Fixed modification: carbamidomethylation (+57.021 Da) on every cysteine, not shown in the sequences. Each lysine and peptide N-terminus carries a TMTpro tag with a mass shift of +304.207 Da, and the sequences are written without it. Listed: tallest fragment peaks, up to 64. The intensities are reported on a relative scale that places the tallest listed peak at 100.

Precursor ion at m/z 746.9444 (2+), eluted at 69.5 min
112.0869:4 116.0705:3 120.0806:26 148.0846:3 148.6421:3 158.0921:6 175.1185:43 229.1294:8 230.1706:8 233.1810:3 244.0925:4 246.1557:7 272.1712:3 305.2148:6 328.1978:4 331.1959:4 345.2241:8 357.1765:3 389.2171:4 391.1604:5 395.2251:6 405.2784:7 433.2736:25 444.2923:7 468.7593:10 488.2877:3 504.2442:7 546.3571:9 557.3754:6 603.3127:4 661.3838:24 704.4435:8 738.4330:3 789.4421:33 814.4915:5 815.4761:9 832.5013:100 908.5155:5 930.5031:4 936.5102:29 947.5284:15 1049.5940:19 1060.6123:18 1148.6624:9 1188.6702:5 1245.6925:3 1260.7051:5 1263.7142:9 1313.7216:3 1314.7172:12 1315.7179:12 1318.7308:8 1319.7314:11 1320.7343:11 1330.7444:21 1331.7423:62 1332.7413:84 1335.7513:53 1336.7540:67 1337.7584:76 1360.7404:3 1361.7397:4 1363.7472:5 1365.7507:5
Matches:
#1 QIDQFLVVAR (confidence 99%)
Modified residues: only the fixed ones | Elemental formula: C62[13C]7H114N16[15N]2O18 | Error: +0.6 ppm | Share of listed intensity explained: 48% | Bond coverage: 9 of 9 | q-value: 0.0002 | Precursor neutral mass: 1491.874 Da | Residues whose order the peaks leave open: none
Interpreted peaks: 112.0869: imm. R-NH3 | 120.0806: imm. F | 158.0921: y1-NH3 | 175.1185: y1 | 229.1294: y2-NH3 | 244.0925: int. DQ | 246.1557: y2 | 305.2148: tag ion | 328.1978: y3-NH3 | 345.2241: y3 | 357.1765: int. IDQ | 389.2171: int. QFL | 391.1604: int. DQF | 405.2784: a1 | 433.2736: b1 | 444.2923: y4 | 488.2877: int. QFLV | 504.2442: int. IDQF | 546.3571: b2 | 557.3754: y5 | 661.3838: b3 | 704.4435: y6 | 738.4330: precursor-NH3 2+ | 789.4421: b4 | 815.4761: y7-NH3 | 832.5013: y7 | 908.5155: a5 | 930.5031: y8-NH3 | 936.5102: b5 | 947.5284: y8 | 1049.5940: b6 | 1060.6123: y9 | 1148.6624: b7

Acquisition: Sample source (organism): Homo sapiens. Conditions of this sample: material: cells. Protein digestion was performed with trypsin. The technique used to fragment the peptides was HCD.